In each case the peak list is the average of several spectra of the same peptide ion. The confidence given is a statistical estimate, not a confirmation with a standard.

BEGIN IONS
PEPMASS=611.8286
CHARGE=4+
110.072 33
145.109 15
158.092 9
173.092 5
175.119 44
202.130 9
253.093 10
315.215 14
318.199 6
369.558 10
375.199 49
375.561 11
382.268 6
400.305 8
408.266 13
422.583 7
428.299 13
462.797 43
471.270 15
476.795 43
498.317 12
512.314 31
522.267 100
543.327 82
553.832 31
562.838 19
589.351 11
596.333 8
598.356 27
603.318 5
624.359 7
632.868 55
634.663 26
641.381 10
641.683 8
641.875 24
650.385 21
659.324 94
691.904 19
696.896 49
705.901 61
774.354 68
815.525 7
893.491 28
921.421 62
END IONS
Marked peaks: 175.12 is y1 +R | 375.20 is y3 +AE | 522.27 is y4 +F | 659.32 is y5 +H | 774.35 is y6 +D | 921.42 is y7 +F | 634.66 is y15+++ | 202.13 is b1 +[+144.1021]-G | 315.22 is b2 +L | 428.30 is b3 +L | 543.33 is b4 +D | 815.53 is b5 +K[+144.1021] | 408.27 is b5++ | 476.80 is b6++ +H | 318.20 is b6+++ | 512.31 is b7++ +A | 562.84 is b8++ +T | 375.56 is b8+++ | 598.36 is b9++ +A | 641.88 is b10++ +S | 705.90 is b11++ +Q | 893.49 is b14++ +LFD | 641.68 is b15+++ +H | 158.09 is y1-NH3 | 553.83 is b8-H2O++ | 589.35 is b9-H2O++ | 632.87 is b10-H2O++ | 696.90 is b11-H2O++ | 400.31 is a3 | 173.09 is int AT | 253.09 is int DH | 596.33 is int DK[+144.1021]HA | 110.07 is Imm-H | 145.11 is tag ion
Sequences that fit:
1) [+144.1021]-GLLDK[+144.1021]HATASQLFDHFAER (confident, 99%)
Mods: an iTRAQ 4-plex tag on the N-terminus and an iTRAQ 4-plex tag on K5
Calculated mass: 2443.2852 Da
Backbone bonds with an ion: 17 of 18
Order not fixed by the main ion series: A17-E18

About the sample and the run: The specimen is from Plasmodium falciparum. Frag. method: HCD.